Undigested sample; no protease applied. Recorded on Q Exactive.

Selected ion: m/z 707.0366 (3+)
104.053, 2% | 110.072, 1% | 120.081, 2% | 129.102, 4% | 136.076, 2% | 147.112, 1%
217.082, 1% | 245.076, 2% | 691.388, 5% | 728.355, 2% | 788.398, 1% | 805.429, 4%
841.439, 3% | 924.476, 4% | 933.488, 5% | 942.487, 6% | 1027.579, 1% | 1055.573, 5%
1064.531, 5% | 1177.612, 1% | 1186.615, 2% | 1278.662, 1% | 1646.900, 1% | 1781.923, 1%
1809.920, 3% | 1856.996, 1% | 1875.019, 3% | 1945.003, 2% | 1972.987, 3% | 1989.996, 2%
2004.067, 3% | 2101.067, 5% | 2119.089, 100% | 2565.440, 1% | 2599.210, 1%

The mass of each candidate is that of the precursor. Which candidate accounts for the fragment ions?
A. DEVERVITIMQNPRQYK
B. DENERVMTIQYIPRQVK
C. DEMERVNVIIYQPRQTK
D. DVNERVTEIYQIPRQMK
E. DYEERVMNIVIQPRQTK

Choose A, DEVERVITIMQNPRQYK.

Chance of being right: 99%
Fragment annotation: 104.053 (Imm-M); 129.102 (y1-H2O); 136.076 (Imm-Y); 147.112 (y1); 217.082 (a2); 245.076 (b2); 691.388 (y5); 728.355 (b6); 788.398 (y6-NH3); 805.429 (y6); 841.439 (b7); 924.476 (b8-H2O); 933.488 (y7); 942.487 (b8); 1027.579 (a9); 1055.573 (b9); 1064.531 (y8); 1177.612 (y9); 1186.615 (b10); 1278.662 (y10); 1646.900 (y13); 1781.923 (a15); 1809.920 (b15); 1856.996 (y15-H2O); 1875.019 (y15); 1945.003 (a16); 1972.987 (b16); 2004.067 (y16); 2119.089 (parent)